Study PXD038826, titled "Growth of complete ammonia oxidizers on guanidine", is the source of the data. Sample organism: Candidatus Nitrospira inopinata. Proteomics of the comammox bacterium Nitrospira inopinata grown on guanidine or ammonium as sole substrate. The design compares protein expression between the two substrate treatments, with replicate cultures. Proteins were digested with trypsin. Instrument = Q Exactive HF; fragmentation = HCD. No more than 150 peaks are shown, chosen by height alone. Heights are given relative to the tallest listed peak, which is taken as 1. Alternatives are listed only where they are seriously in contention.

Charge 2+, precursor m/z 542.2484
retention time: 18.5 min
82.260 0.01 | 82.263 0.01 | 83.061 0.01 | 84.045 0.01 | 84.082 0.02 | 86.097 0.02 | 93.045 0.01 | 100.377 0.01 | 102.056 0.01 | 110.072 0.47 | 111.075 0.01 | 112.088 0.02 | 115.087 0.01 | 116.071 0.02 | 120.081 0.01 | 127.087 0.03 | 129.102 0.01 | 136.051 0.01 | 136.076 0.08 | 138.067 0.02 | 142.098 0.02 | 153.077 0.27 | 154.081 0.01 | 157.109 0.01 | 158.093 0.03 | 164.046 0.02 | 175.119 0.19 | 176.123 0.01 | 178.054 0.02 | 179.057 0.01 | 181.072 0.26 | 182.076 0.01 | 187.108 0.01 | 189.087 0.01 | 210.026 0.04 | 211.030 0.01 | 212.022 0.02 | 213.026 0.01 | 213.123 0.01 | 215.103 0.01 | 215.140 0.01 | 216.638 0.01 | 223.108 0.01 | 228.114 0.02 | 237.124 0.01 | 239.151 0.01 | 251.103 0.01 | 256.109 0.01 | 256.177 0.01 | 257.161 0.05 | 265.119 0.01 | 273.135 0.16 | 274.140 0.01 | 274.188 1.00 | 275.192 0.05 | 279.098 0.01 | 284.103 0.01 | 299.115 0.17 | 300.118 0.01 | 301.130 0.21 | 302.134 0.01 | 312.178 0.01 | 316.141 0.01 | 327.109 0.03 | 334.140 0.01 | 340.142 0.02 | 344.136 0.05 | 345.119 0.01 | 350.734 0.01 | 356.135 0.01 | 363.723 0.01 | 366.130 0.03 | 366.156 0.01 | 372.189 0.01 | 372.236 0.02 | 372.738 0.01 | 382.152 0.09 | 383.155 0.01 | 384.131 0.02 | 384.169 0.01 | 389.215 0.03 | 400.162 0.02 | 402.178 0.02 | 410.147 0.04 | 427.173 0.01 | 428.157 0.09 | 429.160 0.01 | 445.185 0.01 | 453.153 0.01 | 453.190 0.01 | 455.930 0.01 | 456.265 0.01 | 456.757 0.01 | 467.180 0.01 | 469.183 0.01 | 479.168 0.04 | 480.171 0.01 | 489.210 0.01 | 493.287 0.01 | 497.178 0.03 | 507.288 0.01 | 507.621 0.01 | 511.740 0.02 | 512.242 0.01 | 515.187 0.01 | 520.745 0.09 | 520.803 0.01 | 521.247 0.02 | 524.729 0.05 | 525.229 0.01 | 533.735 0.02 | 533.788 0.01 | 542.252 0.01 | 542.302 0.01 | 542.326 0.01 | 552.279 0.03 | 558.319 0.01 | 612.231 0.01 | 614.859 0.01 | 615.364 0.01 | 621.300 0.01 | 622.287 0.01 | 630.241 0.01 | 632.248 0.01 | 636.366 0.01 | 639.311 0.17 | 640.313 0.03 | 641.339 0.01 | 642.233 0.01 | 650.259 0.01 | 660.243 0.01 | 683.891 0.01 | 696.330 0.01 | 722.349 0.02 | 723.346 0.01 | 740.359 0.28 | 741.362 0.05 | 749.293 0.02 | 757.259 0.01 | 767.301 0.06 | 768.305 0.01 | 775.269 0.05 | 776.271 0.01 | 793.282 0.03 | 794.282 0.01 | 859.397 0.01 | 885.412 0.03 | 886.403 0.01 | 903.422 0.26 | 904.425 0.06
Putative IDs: {"(+43.01)-HYTSYDVR": "good, 90%"}
Modified residues: carbamylation on the N-terminus
Error: +3.8 ppm
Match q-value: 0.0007
Source protein: CBS domain-containing protein (NITINOP_1780, A0A0S4KQN3)
Residues: 135-142
Protein's organism: Candidatus Nitrospira
Observed mass: 1082.482 Da
Order not shown by the fragments: none
Assigned peaks:
- imm. H, 110.07
- imm. H+i, 111.08
- imm. R-17, 112.09
- imm. Y, 136.08
- a(1), 153.08
- a(1)+i, 154.08
- y(1)-18, 157.11
- y(1)-17, 158.09
- y(1), 175.12
- y(1)+i, 176.12
- b(1), 181.07
- b(1)+i, 182.08
- internal-DV-28, 187.11
- internal-TS, 189.09
- internal-DV, 215.10
- internal-SY-28, 223.11
- internal-YT-28, 237.12
- internal-SY, 251.10
- y(2)-18, 256.18
- y(2)-17, 257.16
- internal-YT, 265.12
- y(2), 274.19
- y(2)+i, 275.19
- internal-YD, 279.10
- a(2), 316.14
- b(2), 344.14
- internal-SYD, 366.13
- y(3)-17, 372.19
- y(3), 389.22
- b(3)-18, 427.17
- b(3), 445.19
- internal-TSYD, 467.18
- precursor-17^2, 533.74
- y(4), 552.28
- y(5)-18, 621.30
- y(5)-17, 622.29
- y(5), 639.31
- y(5)+i, 640.31
- y(6)-18, 722.35
- y(6)-18+i, 723.35
- y(6), 740.36
- y(6)+i, 741.36
- y(7)-18, 885.41
- y(7)-17, 886.40
- y(7), 903.42
- y(7)+i, 904.43